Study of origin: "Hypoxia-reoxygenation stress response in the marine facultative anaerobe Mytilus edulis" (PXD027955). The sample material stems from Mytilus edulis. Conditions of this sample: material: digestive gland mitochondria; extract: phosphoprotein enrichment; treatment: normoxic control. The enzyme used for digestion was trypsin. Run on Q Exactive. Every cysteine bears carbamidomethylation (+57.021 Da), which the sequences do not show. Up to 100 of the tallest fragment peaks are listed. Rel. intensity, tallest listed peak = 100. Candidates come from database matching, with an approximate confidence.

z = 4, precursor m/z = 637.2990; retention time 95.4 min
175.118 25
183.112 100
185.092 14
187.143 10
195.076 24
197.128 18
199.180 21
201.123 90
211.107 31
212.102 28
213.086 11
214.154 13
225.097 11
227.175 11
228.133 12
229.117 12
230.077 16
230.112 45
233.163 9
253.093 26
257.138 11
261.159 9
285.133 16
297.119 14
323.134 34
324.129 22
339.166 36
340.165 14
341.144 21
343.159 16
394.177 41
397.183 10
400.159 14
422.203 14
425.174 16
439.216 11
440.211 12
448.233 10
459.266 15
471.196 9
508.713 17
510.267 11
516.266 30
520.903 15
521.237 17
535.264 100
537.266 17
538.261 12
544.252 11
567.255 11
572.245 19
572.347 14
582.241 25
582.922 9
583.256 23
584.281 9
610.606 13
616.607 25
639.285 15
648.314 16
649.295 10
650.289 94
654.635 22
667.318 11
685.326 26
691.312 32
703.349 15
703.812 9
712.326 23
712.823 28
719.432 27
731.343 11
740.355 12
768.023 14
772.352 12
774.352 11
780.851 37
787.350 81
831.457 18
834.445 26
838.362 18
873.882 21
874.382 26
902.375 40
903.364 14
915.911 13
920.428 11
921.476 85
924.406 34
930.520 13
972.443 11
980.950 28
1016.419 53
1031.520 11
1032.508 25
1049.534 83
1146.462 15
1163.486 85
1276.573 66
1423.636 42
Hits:
* EVQTQLTADHFLFNDHDSCLR 99%
PTMs: only the fixed ones; Formula: C109H164N32O37S; Mass error: +0.5 ppm; Protein's organism: Mytilus edulis; Residues whose order the peaks leave open: E1-V2, Q3-Q5, C19-L20
Labelled peaks: 175.12: y1+, 448.23: y3+, 535.26: y4+, 650.29: y5+, 787.35: y6+, 394.18: y6++, 902.38: y7+, 1016.42: y8+, 508.71: y8++, 1163.49: y9+, 582.24: y9++, 1276.57: y10+, 1423.64: y11+, 712.33: y11++, 780.85: y12++, 520.90: y12+++, 838.36: y13++, 873.88: y14++, 582.92: y14+++, 924.41: y15++, 616.61: y15+++, 980.95: y16++, 229.12: b2+, 1146.46: y9-NH3+, 703.81: y11-NH3++, 972.44: y16-NH3++, 211.11: b2-H2O+, 339.17: b3-H2O+, 440.21: b4-H2O+, 201.12: a2+, 212.10: internal QT-H2O, 225.10: internal DH-CO, 228.13: internal VQ, 230.08: internal ND, 230.11: internal QT, 233.16: internal FL-CO, 253.09: internal DH, 257.14: internal HF-CO, 261.16: internal FL, 285.13: internal HF, 324.13: internal ADH, 400.16: internal DHF, 425.17: internal TADH, 471.20: internal ADHF, 521.24: y12+++ 13C, 712.82: y11++ 13C, 874.38: y14++ 13C